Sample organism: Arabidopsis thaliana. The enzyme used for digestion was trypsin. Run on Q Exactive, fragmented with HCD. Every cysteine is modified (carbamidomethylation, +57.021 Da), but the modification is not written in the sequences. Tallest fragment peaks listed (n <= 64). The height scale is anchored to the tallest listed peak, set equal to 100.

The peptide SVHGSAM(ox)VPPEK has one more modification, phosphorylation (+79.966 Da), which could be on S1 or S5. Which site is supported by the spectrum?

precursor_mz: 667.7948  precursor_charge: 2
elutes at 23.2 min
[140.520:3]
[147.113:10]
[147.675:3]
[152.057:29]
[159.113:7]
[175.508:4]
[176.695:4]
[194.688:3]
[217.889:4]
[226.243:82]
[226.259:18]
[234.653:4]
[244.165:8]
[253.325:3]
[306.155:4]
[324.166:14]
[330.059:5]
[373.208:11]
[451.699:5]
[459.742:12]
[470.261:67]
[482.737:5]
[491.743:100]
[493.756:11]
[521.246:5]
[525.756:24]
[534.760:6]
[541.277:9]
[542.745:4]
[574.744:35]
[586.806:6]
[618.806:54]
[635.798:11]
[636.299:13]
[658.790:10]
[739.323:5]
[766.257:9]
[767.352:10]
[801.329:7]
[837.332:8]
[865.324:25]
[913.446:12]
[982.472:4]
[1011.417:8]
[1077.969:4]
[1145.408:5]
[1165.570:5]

The modification is on S5: SVHGS(ph)AM(ox)VPPEK. The signal assigned to b3 at 324.166, y10(2+) at 574.744 and y9 at 1011.417 is compatible with S5 and not with S1.

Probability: 0.99
Fragment assignments:
y4 470.261
precursor-H3PO4(2+) 618.806
y10(2+) 574.744
b8 865.324
y10-H3PO4(2+) 525.756
b3 324.166
precursor-CH4SO(2+)+i 636.299
y9-H3PO4 913.446
precursor-CH4SO(2+) 635.798
y3 373.208
precursor-H2O(2+) 658.790
y1 147.113
b8-H3PO4 767.352
b7 766.257
a8 837.332
y9 1011.417
a2 159.113
b8-CH4SO 801.329
b6-H3PO4 521.246
y10-CH4SO(2+) 542.745
b3-H2O 306.155